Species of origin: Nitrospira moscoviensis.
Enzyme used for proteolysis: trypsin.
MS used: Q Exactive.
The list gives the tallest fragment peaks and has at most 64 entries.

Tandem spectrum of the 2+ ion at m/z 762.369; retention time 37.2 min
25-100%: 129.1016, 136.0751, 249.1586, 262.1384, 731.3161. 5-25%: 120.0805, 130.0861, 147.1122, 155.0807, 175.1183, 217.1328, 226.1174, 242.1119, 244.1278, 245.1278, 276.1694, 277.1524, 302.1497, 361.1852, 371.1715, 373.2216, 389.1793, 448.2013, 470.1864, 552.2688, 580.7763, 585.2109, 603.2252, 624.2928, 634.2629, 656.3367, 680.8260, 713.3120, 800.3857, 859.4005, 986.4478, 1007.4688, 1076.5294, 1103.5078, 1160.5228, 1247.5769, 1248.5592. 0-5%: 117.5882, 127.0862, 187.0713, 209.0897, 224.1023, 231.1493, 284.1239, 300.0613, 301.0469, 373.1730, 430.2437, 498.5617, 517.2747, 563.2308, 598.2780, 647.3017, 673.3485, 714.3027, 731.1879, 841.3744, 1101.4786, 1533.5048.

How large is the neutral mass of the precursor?
Result 1522.723 Da; calc: (m/z − 1.00728) × 2.

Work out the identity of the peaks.
120.08 immonium F | 127.09 GP-CO internal | 129.10 y1-H2O | 130.09 y1-NH3 | 136.08 immonium Y | 147.11 y1 | 155.08 GP internal | 187.07 AD internal | 217.13 PF-CO internal | 224.10 SGP-H2O internal | 242.11 SGP internal | 244.13 y2-H2O | 245.13 PF internal | 249.16 a2 | 262.14 y2 | 276.17 FK internal | 277.15 b2 | 284.12 PAD internal | 302.15 GPF internal | 373.17 y3-H2O | 373.22 PFK internal | 389.18 SGPF internal | 430.24 GPFK internal | 448.20 y4 | 470.19 PADGE internal | 552.27 y10^2+ | 563.23 y5 | 580.78 y11^2+ | 585.21 PADGED internal | 624.29 y12^2+ | 634.26 y6 | 656.34 PFKPAD internal | 680.83 y13^2+ | 713.31 y7-H2O | 731.32 y7 | 859.40 y8 | 1076.53 b10 | 1247.58 y12

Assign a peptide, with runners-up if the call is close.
{"YLSGPFKPADGEDK": "99%"}

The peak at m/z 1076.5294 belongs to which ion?
The peak at m/z 1076.5294 is b10: the first 10 residues (YLSGPFKPAD), charge 1+.

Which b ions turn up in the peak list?
b2 and b10.